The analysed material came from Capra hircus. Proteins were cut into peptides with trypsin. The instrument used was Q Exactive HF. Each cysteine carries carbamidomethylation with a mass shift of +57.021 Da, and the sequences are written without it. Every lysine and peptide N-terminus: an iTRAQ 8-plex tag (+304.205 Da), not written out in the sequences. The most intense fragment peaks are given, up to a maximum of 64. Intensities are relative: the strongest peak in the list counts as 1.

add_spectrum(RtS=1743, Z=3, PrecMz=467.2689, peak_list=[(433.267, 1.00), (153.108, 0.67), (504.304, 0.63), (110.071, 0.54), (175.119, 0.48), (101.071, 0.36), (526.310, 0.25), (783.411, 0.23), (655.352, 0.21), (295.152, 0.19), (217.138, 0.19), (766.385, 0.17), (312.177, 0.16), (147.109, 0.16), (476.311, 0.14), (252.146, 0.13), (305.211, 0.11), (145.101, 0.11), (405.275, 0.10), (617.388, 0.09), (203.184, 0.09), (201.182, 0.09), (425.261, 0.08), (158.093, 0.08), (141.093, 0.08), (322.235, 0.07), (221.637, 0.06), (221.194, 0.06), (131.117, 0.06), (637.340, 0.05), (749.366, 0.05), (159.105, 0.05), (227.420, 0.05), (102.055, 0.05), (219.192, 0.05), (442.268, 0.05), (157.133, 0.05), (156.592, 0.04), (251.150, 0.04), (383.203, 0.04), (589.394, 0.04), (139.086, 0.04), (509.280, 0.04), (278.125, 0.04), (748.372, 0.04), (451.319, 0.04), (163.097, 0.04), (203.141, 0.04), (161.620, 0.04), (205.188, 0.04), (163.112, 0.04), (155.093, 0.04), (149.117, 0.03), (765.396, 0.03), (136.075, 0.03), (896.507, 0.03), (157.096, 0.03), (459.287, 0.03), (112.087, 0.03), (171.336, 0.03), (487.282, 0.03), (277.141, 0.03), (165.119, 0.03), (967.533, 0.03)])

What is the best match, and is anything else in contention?
QALQETLHR
Reliability: 0.99
Other contenders: nothing close

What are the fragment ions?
{"101.071": "Imm-Q", "102.055": "Imm-E", "110.071": "Imm-H", "112.087": "Imm-R-17", "156.592": "y2^2", "158.093": "y1-17", "175.119": "y1", "251.150": "internal LH", "295.152": "y2-17", "305.211": "intact tag", "312.177": "y2", "383.203": "y6-18^2", "405.275": "a1", "425.261": "y3", "433.267": "b1", "476.311": "a2", "487.282": "b2-17", "504.304": "b2", "509.280": "y4-17", "526.310": "y4", "589.394": "a3", "617.388": "b3", "637.340": "y5-18", "655.352": "y5", "765.396": "y6-18", "766.385": "y6-17", "783.411": "y6", "967.533": "y8"}

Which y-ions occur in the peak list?
y1, y2, y3, y4, y5, y6 and y8.